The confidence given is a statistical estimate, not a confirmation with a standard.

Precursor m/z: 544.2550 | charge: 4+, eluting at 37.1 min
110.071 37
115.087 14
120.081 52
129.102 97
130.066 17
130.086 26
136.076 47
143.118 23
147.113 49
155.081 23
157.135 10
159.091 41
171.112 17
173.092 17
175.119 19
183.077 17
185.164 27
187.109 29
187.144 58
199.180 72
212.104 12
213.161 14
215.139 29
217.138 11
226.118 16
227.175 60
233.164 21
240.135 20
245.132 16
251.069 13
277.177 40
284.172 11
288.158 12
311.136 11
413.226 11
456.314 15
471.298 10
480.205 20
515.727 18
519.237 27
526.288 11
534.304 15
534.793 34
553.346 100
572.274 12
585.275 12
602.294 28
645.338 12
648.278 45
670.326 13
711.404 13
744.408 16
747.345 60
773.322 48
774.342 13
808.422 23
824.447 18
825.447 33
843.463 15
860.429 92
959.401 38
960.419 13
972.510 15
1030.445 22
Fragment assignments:
Imm-H	110.071
y1-H2O	129.102
y1-NH3	130.086
Imm-Y	136.076
y1	147.113
Imm-W	159.091
a2	173.092
b2-H2O	183.077
y2	284.172
b3-H2O	311.136
y7^2	480.205
y8^2	515.727
y9^2	572.274
b5-H2O	602.294
y5	670.326
y6	773.322
y7	959.401
y8	1030.445
Sequences that fit:
1) EAQKYPNAELAWCQEEHK (probable, 90%)
Calculated mass: 2172.9899 Da
Precursor mass error: +0.5 ppm
Explained intensity: 31%
Backbone bonds with an ion: 7 of 17
Organism: Mus musculus
Order taken from the database: E1-E9, Q14-E16

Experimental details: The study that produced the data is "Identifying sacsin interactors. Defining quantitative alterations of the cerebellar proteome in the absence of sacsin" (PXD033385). Species listed for the study: Homo sapiens and Mus musculus. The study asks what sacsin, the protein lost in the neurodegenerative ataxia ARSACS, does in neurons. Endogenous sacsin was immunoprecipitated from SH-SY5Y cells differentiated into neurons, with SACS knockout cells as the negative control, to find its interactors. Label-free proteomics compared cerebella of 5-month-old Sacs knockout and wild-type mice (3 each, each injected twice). The sample: strain: C57BL/6; material: cerebellum; genotype: wild type; extract: whole tissue lysate (8 M urea); method: Orbitrap Exploris 480. Cleavage enzyme: trypsin. Fragmentation technique: HCD.